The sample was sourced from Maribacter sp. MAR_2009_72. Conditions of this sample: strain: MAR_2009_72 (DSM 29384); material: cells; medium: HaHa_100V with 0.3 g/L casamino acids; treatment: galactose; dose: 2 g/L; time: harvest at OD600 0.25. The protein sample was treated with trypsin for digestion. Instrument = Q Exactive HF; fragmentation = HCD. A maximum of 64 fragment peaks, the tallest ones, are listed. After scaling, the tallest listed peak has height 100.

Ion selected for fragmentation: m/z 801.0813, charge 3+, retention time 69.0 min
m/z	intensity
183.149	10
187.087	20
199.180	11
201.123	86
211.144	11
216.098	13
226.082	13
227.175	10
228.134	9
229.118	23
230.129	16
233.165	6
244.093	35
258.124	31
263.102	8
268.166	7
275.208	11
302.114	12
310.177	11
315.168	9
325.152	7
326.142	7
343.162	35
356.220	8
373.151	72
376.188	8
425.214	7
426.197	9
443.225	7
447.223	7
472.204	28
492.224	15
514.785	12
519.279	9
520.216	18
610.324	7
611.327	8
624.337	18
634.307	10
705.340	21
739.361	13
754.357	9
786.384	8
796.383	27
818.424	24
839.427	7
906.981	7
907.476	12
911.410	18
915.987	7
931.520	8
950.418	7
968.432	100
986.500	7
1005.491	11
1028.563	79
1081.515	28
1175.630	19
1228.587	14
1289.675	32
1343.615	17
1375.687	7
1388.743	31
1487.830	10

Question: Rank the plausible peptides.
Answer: DINEVQNTVVNFPIIADEDKK
Assignment confidence: secure

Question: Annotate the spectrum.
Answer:
183.149 → int PI-CO
199.180 → int II-CO
201.123 → a(2)
211.144 → int PI
216.098 → int NT
226.082 → int NE-H2O
227.175 → int II
228.134 → int IN
229.118 → b(2)
244.093 → int NE
275.208 → y(2)
315.168 → a(3)
325.152 → b(3)-H2O
343.162 → b(3)
443.225 → int VQNT
472.204 → b(4)
514.785 → y(9)++
519.279 → y(4)
634.307 → y(5)
705.340 → y(6)
818.424 → y(7)
906.981 → y(16)-H2O++
907.476 → y(16)-NH3++
915.987 → y(16)++
1028.563 → y(9)
1175.630 → y(10)
1289.675 → y(11)
1388.743 → y(12)

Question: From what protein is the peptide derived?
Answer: Alkyl hydroperoxide reductase subunit AhpC (Peroxiredoxin) (SAMN05192545_2295, A0ABY0UM55, Maribacter dokdonensis), residues 84 to 104 (not unique: other genes encoding it, 1).

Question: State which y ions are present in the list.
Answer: y2, y4, y5, y6, y7, y9, y10, y11, y12 and y16.

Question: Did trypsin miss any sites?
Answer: 1 in total, after K20.

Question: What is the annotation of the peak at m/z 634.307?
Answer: m/z 634.307: y(5), the last 5 residues (DEDKK), charge 1+.